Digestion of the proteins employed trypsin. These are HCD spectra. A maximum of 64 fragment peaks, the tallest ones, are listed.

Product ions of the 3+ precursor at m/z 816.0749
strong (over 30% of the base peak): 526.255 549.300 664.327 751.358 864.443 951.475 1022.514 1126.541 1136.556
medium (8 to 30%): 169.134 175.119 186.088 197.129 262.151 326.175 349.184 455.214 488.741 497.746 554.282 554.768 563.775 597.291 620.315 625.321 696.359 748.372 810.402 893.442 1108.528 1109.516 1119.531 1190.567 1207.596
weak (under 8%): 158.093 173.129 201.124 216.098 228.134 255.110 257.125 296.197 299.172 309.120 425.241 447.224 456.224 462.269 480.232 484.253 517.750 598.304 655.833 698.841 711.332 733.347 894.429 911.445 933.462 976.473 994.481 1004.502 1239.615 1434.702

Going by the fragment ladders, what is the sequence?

The precursor, m/z 816.0749 with charge state 3+, has neutral mass 2445.203 Da.

Stepping through the y ions from the C-terminus, beginning from water plus a proton (19.018):
y1 175.119: +156.101 = R
y2 262.151: +87.032 = S
y3 349.184: +87.033 = S
y4 462.269: +113.085 = L/I
y5 549.300: +87.031 = S
y6 664.327: +115.027 = D
y7 751.358: +87.031 = S
y8 864.443: +113.085 = L/I
y9 951.475: +87.032 = S
y10 1022.514: +71.039 = A
y11 1136.556: +114.042 = N
y12 1207.596: +71.040 = A
From: last y ion; to: whole peptide (MH+); difference: 1238.61 = a stretch of undetermined residues

Start at 1.007 (a proton) and follow the b series from the N-terminus:
b2 197.129: +196.122 = a mass that would fit P + V
b3 296.197: +99.068 = V
b4 425.241: +129.044 = E
b5 554.282: +129.041 = E
b6 625.321: +71.039 = A
b7 696.359: +71.038 = A
b8 810.402: +114.043 = N
b9 911.445: +101.043 = T
b 1126.541: +215.096 = a mass that would fit N + T, or Q + S
b 1239.615: +113.074 = L/I

Combined: (196.122 Da)VEEAANT(215.096 Da)LANASLSDSLSSR. These steps give only the mass of each gap. L stands for leucine or isoleucine, which have the same mass.

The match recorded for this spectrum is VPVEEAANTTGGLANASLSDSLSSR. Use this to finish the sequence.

Gap 196.122 -> VP (196.121)
Gap 215.096 -> TGG (215.091)
Total: 2445.198 Da calculated, 2445.203 Da from the precursor.

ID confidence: 0.98
Labelled peaks: 175.12 y1; 262.15 y2; 349.18 y3; 462.27 y4; 549.30 y5; 664.33 y6; 751.36 y7; 864.44 y8; 951.48 y9; 1022.51 y10; 1136.56 y11; 1207.60 y12; 197.13 b2; 296.20 b3; 425.24 b4; 554.28 b5; 625.32 b6; 696.36 b7; 810.40 b8; 911.45 b9; 1126.54 b12; 1239.62 b13; 158.09 y1-NH3; 733.35 y7-H2O; 933.46 y9-H2O; 1004.50 y10-H2O; 1119.53 y11-NH3; 1190.57 y12-NH3; 893.44 b9-H2O; 894.43 b9-NH3; 994.48 b10-H2O; 1108.53 b12-H2O; 1109.52 b12-NH3; 169.13 a2; 173.13 int. SL-CO; 186.09 int. AN; 201.12 int. SL; 216.10 int. NT; 228.13 int. GGL; 257.13 int. AAN; 299.17 int. LAN; 455.21 int. PVEE; 526.26 int. PVEEA; 597.29 int. PVEEAA